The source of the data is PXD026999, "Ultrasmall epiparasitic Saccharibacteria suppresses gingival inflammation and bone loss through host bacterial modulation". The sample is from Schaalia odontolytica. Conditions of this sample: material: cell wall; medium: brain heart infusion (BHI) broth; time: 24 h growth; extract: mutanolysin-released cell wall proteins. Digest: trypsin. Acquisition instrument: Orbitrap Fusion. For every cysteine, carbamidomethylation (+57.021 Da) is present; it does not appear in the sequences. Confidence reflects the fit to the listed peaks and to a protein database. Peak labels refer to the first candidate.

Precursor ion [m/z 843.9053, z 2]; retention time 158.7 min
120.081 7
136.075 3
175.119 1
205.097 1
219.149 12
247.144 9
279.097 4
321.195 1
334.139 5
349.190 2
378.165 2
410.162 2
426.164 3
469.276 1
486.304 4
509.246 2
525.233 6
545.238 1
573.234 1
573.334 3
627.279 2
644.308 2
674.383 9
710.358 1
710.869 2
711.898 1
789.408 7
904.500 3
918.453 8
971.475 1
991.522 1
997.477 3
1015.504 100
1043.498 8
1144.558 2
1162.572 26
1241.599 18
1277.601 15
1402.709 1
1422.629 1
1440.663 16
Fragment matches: imm F (120.081); imm Y (136.075); y1+ (175.119); a2+ (219.149); b2+ (247.144); internal-YD (279.097); internal-VYD (378.165); internal-YDF (426.164); y4-NH3+ (469.276); y4+ (486.304); b4+ (525.233); y5+ (573.334); y6+ (674.383); y7+ (789.408); y8+ (918.453); y9+ (1015.504); y10-H2O+ (1144.558); y10+ (1162.572); y11+ (1277.601); y12+ (1440.663)
Best hit: FVYDFPEDTSPLTR, probability 99%
Chemical formula: C78H111N17O25 | Intensity explained: 80% | Bonds covered: 10 of 13 | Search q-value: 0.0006 | Cleavage: one end was not made by the enzyme